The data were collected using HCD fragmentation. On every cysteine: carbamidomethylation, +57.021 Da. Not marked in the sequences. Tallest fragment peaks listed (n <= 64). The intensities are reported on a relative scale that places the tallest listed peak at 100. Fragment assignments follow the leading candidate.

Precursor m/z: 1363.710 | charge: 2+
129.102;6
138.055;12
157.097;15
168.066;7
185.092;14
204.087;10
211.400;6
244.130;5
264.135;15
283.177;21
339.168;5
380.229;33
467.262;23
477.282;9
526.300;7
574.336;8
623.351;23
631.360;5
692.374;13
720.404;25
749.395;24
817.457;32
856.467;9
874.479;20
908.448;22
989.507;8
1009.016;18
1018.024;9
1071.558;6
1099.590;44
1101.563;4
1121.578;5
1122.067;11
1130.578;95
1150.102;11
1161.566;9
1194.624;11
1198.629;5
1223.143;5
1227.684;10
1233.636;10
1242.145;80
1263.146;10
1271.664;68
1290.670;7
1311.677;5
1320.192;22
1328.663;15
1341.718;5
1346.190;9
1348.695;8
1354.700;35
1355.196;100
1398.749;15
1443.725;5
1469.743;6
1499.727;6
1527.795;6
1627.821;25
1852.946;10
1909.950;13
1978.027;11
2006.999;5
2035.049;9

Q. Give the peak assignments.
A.
157.097 → a2
185.092 → b2
244.130 → y2
264.135 → b3-H2O
283.177 → PGK internal
339.168 → b4
380.229 → PPGK internal
467.262 → b5
477.282 → PPGKP internal
526.300 → y5
574.336 → PPPPGK internal
623.351 → y6
692.374 → b7
720.404 → y7
749.395 → b8
817.457 → y8
874.479 → y9
989.507 → y19(2+)
1009.016 → y20-H2O(2+)
1018.024 → y20(2+)
1071.558 → b11
1099.590 → y11
1121.578 → y22-H2O(2+)
1122.067 → y22-NH3(2+)
1130.578 → y22(2+)
1194.624 → y23(2+)
1223.143 → y24(2+)
1227.684 → y12
1233.636 → b25-NH3(2+)
1242.145 → b25(2+)
1263.146 → y25-NH3(2+)
1271.664 → y25(2+)
1290.670 → b26(2+)
1311.677 → y26-NH3(2+)
1320.192 → y26(2+)
1328.663 → b13
1341.718 → y13
1354.700 → precursor-H2O(2+)
1355.196 → precursor-NH3(2+)
1398.749 → y14
1499.727 → b15
1527.795 → y15
1627.821 → b16
1852.946 → b18
1909.950 → b19
1978.027 → y19
2006.999 → b20
2035.049 → y20

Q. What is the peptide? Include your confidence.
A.
1) SPPGKPQGPPQQEGNKPQGPPPPGKPQ - firm, 99%

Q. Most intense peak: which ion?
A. m/z 1355.196 = precursor-NH3(2+); the whole peptide after loss of ammonia.

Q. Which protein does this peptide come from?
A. Basic salivary proline-rich protein 4 (PRB4, P10163), residues 241 to 267.